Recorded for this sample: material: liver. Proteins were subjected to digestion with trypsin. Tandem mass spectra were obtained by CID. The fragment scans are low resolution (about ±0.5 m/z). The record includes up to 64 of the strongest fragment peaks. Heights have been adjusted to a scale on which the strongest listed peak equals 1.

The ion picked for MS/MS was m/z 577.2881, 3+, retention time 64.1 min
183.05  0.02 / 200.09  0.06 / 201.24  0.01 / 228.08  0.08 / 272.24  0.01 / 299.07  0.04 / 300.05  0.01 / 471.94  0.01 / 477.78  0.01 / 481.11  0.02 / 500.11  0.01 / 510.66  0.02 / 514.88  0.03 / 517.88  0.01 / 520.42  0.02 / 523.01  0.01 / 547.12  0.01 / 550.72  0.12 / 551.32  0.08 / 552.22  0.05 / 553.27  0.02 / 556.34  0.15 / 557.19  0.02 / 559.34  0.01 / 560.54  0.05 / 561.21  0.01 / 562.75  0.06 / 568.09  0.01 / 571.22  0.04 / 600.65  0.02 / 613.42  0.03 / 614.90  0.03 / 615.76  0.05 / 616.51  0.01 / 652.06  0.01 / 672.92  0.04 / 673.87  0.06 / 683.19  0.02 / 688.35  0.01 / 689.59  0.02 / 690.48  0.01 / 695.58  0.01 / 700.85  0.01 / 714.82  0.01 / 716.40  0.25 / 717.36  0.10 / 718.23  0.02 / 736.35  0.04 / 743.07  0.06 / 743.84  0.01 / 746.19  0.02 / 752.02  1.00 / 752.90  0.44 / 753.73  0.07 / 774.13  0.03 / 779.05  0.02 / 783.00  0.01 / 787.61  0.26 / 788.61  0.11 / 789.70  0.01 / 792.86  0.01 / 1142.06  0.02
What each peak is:
- 200.09: a2
- 228.08: b2
- 299.07: b3
- 672.92: y10^2
- 716.40: y11^2
- 752.02: y12^2
- 787.61: y13^2
Call: (cam)-VAASDWTFLHC(cam)LPR
Certainty: moderate
Observed mass: 1728.842 Da